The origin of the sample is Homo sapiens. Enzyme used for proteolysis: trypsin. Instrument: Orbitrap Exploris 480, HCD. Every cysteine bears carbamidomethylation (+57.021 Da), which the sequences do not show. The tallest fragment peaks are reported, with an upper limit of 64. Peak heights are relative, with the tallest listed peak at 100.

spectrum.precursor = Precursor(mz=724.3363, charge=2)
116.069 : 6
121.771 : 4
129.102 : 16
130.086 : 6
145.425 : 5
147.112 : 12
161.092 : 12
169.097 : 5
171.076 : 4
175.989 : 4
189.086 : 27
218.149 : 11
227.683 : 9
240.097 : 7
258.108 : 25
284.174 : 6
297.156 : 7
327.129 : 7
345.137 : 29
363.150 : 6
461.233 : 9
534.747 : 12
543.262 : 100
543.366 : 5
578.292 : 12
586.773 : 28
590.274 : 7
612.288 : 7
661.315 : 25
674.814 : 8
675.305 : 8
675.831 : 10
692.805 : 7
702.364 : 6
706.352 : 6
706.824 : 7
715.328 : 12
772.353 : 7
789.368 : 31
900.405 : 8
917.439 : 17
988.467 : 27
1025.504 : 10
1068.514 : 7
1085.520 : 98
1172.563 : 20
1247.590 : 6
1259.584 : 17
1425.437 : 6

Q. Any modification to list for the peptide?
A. Modifications to report: none.

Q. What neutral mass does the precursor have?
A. 1446.658 Da [(m/z − 1.00728) × 2].

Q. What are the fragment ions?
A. y1-H2O = 129.102, y1-NH3 = 130.086, y1 = 147.112, a2 = 161.092, internal PA = 169.097, b2-H2O = 171.076, b2 = 189.086, y2 = 218.149, b3-H2O = 258.108, internal PAQ = 297.156, b4-H2O = 345.137, b4 = 363.150, y4 = 461.233, y10-NH3^2 = 534.747, y10^2 = 543.262, y11^2 = 586.773, y5 = 590.274, y6 = 661.315, prec-H2O^2 = 715.328, y7-NH3 = 772.353, y7 = 789.368, y8-NH3 = 900.405, y8 = 917.439, y9 = 988.467, y10 = 1085.520, y11 = 1172.563, y12 = 1259.584

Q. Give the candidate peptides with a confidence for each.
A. STSSPAQQAENEAK
Match probability: 99%

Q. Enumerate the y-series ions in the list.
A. y1, y2, y4, y5, y6, y7, y8, y9, y10, y11 and y12.

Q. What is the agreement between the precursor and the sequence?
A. Calculation gives m/z 724.3366, hence an error of -0.4 ppm.

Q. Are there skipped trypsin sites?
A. No site was missed.